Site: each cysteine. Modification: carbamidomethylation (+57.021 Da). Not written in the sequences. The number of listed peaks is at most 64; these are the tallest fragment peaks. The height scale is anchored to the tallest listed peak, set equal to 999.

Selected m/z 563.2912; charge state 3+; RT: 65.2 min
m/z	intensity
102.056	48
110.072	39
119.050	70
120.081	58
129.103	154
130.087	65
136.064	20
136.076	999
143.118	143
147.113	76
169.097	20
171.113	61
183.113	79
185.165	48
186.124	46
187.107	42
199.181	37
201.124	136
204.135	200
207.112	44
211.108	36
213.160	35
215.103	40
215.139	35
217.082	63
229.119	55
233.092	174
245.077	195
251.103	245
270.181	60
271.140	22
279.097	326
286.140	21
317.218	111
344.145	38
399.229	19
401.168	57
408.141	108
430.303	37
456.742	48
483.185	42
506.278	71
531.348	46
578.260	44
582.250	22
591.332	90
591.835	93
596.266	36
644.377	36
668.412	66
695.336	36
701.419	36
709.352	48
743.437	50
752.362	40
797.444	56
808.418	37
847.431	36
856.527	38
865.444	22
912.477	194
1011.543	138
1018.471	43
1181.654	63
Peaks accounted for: 147.11: y(1) | 204.14: y(2) | 317.22: y(3) | 430.30: y(4) | 531.35: y(5) | 668.41: y(6) | 797.44: y(7) | 399.23: y(7)++ | 912.48: y(8) | 456.74: y(8)++ | 1011.54: y(9) | 506.28: y(9)++ | 1181.65: y(11) | 591.33: y(11)++ | 279.10: b(2) | 408.14: b(3) | 129.10: y(1)-H2O | 130.09: y(1)-NH3 | 186.12: y(2)-H2O | 187.11: y(2)-NH3 | 251.10: a(2) | 143.12: internal GL-CO | 171.11: internal GL | 185.17: internal LV-CO | 201.12: internal EV-CO | 211.11: internal EV-H2O | 213.16: internal LV | 215.10: internal VD | 215.14: internal TI | 217.08: internal DE-CO | 229.12: internal EV | 245.08: internal DE | 270.18: internal VGL | 286.14: internal EVG | 344.15: internal DEV | 401.17: internal DEVG | 483.19: internal DEHT | 102.06: imm E | 110.07: imm H | 136.08: imm Y | 591.84: y(11)++ isotope
Likeliest peptide: YDEVGLVDEHTILGK (99%)
PTMs: none
Calculated monoisotopic mass: 1686.8465 Da
Explained intensity: 81%
Bond coverage: 12 of 14
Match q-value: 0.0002
Protein: Signal peptidase I (sip2, Q188Z9)
Species: Clostridioides difficile

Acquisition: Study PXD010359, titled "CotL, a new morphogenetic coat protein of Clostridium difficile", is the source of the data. This one is from Clostridioides difficile 630. Sample details: strain: 630; material: spores; extract: total spore proteins, urea 8 M. The peptides come from proteins digested with trypsin. Acquisition: HCD on Q Exactive HF.